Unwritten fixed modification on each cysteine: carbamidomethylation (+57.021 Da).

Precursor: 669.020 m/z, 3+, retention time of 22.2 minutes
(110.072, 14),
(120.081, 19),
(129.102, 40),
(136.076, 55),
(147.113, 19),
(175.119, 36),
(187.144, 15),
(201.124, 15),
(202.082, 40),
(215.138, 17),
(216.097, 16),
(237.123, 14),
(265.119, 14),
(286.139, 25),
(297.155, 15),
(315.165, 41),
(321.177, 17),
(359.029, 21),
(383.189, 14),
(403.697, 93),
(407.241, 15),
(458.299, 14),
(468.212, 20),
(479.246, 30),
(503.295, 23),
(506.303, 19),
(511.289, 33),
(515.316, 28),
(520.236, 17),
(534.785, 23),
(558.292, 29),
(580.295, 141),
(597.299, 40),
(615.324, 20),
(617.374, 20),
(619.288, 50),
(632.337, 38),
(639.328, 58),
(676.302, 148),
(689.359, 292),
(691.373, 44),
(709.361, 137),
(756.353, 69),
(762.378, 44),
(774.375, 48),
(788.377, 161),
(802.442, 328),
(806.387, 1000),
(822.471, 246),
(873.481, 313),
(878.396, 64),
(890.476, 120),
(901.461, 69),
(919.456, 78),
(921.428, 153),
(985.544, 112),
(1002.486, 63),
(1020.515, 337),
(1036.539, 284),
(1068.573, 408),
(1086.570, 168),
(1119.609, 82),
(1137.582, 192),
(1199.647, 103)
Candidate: KPSPTPTLYTLPETGTSSK (confident, 99%)
Elemental formula: C89H145N21O31 | Explained intensity: 53% | Bond coverage: 9 of 18 | Source protein: Sphingosine-1-phosphate lyase (PPAR00522_LOCUS6480, A0A7S0UW37) | Precursor neutral mass: 2004.038 Da
Matched peaks: 129.102 (y1-H2O), 136.076 (Y immonium), 147.113 (y1), 187.144 (internal TL-CO), 215.138 (internal TL), 237.123 (internal YT-CO), 265.119 (internal YT), 286.139 (internal SPT), 321.177 (y3), 383.189 (internal PSPT), 403.697 (y8²⁺), 479.246 (y5), 511.289 (b5), 534.785 (b10-H2O²⁺), 580.295 (y6), 691.373 (b7-H2O), 788.377 (y8-H2O), 806.387 (y8), 822.471 (b8), 901.461 (y9-H2O), 919.456 (y9), 985.544 (b9), 1020.515 (y10), 1068.573 (b10-H2O), 1086.570 (b10), 1199.647 (b11)

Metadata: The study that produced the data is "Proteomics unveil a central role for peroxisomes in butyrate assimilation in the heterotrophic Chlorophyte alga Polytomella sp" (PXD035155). The analysed material came from Polytomella sp. SAG 198.80. Experimental condition: strain: SAG 198.80; material: cells; medium: HBP medium with butyrate (1 gC/L); time: exponential growth phase. Digested with trypsin. Data acquired on Q Exactive HF.